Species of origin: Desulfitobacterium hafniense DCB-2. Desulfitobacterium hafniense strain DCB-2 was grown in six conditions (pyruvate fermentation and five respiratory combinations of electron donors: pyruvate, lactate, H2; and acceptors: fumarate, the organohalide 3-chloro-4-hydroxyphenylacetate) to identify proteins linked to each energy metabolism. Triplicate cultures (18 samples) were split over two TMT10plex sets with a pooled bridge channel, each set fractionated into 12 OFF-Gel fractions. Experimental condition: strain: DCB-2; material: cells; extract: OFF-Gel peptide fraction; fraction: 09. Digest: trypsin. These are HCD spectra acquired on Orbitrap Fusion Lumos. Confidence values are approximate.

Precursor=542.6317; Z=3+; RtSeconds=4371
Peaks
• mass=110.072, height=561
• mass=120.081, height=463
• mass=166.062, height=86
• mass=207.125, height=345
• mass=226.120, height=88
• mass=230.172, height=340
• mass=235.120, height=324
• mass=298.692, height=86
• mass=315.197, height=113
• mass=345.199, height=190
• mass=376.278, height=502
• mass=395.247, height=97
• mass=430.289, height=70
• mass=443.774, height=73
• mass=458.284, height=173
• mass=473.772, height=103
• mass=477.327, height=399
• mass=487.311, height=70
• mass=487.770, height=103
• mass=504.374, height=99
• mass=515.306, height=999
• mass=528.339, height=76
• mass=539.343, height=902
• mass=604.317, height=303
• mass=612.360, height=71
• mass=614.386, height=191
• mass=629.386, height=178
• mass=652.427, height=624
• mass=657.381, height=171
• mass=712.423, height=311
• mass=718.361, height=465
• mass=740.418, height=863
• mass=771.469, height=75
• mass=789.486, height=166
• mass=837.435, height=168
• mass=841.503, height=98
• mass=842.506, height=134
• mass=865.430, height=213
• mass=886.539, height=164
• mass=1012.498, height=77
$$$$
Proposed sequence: [TMT6plex]-TTGDNFFHTK[TMT6plex] (confident)
Theoretical neutral mass: 1624.8615 Da; Mass error: +7.2 ppm; Explained intensity: 36%; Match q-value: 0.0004; Organism: Desulfitobacterium hafniense; Neutral mass: 1624.873 Da; Residues whose order the peaks leave open: T1-D4
Fragment ions:
| m/z | ion |
|---|---|
| 376.278 | y1 |
| 477.327 | y2 |
| 614.386 | y3 |
| 604.317 | b4 |
| 718.361 | b5 |
| 865.430 | b6 |
| 1012.498 | b7 |
| 298.692 | y3-H2O++ |
| 837.435 | a6 |
| 110.072 | immonium H |
| 120.081 | immonium F |
| 230.172 | intact tag |
Probably co-isolated: [TMT6plex]-DLGPQPHIYK[TMT6plex] (3+, m/z 542.66): b2 458.284, b3 515.306, y2 539.343, b4 612.360, y3 652.427, b5 740.418, y4 789.486, y5 886.539